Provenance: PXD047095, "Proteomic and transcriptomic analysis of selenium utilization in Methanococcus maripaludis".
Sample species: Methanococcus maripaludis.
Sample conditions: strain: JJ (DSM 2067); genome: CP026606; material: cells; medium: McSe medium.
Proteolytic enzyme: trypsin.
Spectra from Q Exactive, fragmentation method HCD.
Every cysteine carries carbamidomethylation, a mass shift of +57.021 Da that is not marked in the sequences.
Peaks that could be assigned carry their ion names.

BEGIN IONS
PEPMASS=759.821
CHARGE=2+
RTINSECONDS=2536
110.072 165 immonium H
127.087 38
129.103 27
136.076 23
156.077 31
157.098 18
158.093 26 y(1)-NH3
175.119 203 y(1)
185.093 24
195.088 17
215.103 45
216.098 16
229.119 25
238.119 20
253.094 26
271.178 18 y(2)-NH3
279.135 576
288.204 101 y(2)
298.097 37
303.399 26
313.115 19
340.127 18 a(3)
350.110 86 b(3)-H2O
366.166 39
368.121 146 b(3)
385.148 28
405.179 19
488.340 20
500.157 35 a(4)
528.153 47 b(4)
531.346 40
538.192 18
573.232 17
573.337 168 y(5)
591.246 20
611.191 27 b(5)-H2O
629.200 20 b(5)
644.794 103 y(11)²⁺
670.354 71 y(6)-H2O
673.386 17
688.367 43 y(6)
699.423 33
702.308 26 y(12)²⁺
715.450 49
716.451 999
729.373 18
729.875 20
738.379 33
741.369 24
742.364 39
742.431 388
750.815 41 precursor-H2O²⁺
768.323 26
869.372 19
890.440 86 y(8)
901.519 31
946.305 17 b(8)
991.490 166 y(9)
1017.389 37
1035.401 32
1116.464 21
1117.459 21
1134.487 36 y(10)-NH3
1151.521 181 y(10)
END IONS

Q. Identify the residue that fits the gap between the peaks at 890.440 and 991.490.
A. gap=101.050; residue=threonine (T); residue mass=101.048

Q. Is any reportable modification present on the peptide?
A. Yes; deamidation on N8.

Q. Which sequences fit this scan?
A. DDHCTMAN[+0.9840]GVELR
Probability correct: 0.99

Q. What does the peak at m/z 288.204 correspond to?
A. That peak, m/z 288.204, is y(2): the last 2 residues (LR), charge 1+.

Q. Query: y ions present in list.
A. y1, y2, y5, y6, y8, y9, y10, y11 and y12.

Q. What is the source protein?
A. Putative asparagine synthetase [glutamine-hydrolyzing] (HNP86_000812, A0A7J9NTN1), residues 414 to 426 (other genes whose proteins hold it: 9).